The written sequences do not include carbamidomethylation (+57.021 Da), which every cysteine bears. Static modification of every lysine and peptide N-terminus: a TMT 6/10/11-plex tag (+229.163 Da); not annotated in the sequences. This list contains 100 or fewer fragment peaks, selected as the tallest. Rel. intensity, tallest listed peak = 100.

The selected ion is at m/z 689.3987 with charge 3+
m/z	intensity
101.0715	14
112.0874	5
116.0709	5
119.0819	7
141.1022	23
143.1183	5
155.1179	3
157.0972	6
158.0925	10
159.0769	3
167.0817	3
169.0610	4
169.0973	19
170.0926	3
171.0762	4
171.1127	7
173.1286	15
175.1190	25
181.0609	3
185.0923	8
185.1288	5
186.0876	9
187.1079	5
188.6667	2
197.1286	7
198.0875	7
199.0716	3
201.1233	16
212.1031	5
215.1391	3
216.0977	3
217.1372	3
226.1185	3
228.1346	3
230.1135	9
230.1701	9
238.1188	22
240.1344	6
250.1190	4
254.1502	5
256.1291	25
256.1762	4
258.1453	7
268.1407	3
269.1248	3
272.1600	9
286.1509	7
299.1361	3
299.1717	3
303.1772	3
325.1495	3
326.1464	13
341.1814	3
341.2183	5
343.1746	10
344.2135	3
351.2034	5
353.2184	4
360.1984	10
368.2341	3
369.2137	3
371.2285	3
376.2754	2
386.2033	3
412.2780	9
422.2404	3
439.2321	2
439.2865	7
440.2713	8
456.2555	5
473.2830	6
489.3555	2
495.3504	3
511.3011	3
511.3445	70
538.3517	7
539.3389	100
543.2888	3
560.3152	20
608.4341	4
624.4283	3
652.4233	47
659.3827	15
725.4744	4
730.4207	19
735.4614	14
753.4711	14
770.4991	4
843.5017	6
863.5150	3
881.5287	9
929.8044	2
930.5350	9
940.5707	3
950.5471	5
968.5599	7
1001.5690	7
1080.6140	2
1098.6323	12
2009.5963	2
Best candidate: D[Dehydrated]IVLTQSPASLAVSLGQR
Estimated confidence: strong, 90%
Elemental formula: C88[13C]4H157N24[15N]O28; Explained intensity: 84%; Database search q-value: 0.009; Observed mass: 2065.174 Da
Interpreted peaks: {"101.0715": "immonium Q", "112.0874": "immonium R-17", "141.1022": "internal-PA-28", "143.1183": "internal-AV-28", "157.0972": "internal-SP-28", "158.0925": "y1-17", "159.0769": "internal-AS", "167.0817": "internal-SP-18", "169.0973": "internal-PA", "171.1127": "internal-AV", "173.1286": "internal-SL-28", "175.1190": "y1", "185.0923": "internal-SP", "185.1288": "internal-LA", "186.0876": "internal-GQ", "187.1079": "internal-VS", "197.1286": "internal-LT-18", "198.0875": "internal-QS-18", "201.1233": "internal-SL", "212.1031": "internal-TQ-18", "215.1391": "internal-LT", "216.0977": "internal-QS", "230.1135": "internal-TQ", "230.1701": "cleaved tag", "238.1188": "internal-SPA-18", "240.1344": "internal-AVS-18", "254.1502": "internal-ASL-18", "256.1291": "internal-SPA", "258.1453": "internal-AVS", "272.1600": "internal-ASL", "286.1509": "y2-17", "299.1717": "internal-LGQ", "303.1772": "y2", "343.1746": "y3-17", "360.1984": "y3", "369.2137": "internal-PASL", "371.2285": "internal-SLAV", "386.2033": "internal-SLGQ", "412.2780": "a2", "440.2713": "b2", "456.2555": "y4-17", "473.2830": "y4", "511.3445": "a3", "539.3389": "b3", "543.2888": "y5-17", "560.3152": "y5", "624.4283": "a4", "652.4233": "b4", "659.3827": "y6", "725.4744": "a5", "730.4207": "y7", "735.4614": "b5-18", "753.4711": "b5", "843.5017": "y8", "863.5150": "b6-18", "881.5287": "b6", "930.5350": "y9", "940.5707": "a7", "950.5471": "b7-18", "968.5599": "b7", "1001.5690": "y10", "1080.6140": "y11-18", "1098.6323": "y11"}

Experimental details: The analysed material came from Homo sapiens. Experimental condition: strain: HEK293; material: cell lysate; treatment: anti-myc co-immunoprecipitation (PMP22 bait); extract: anti-myc immunoprecipitate; method: TMT 6-plex, MudPIT LC-MS/MS. The proteins were cleaved with trypsin. Dissociation method: HCD.